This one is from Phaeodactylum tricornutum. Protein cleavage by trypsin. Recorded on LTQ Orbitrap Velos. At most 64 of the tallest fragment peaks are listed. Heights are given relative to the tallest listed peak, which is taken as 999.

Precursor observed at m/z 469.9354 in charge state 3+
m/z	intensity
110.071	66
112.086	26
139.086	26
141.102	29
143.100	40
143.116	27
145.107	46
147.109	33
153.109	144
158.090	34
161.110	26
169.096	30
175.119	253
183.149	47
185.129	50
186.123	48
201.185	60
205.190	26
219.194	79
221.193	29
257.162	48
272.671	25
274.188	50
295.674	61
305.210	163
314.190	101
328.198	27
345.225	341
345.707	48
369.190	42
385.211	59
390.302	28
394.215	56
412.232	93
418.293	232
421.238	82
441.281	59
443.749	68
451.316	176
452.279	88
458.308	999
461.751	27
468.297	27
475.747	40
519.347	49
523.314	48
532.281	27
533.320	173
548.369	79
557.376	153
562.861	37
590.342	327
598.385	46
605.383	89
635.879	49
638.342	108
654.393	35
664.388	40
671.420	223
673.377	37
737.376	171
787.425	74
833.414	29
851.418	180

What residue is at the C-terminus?
Arginine [R].

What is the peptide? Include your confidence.
[+304.2054]-IDGM[+15.9949]NVLAVR
ID confidence: 0.99
Not ruled out: nothing close

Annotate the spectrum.
imm(R-NH3) at 112.086; y1-NH3 at 158.090; y1 at 175.119; int(LA) at 185.129; y2-NH3 at 257.162; y2 at 274.188; cleaved tag at 305.210; y3-NH3 at 328.198; y3 at 345.225; a1 at 390.302; b1 at 418.293; y4-NH3 at 441.281; y4 at 458.308; b2 at 533.320; y5 at 557.376; b3 at 590.342; y6-NH3 at 654.393; y6 at 671.420; b4-CH4SO at 673.377; b4 at 737.376; b5-CH4SO at 787.425; b5-H2O at 833.414; b5 at 851.418

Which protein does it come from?
Dehydrogenase E1 component domain-containing protein (PTTT1_LOCUS30475, A0A8J9T6E4), residues 38 to 47.

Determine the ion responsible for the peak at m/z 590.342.
The m/z 590.342 peak is b3, meaning the first 3 residues (IDG), charge 1+.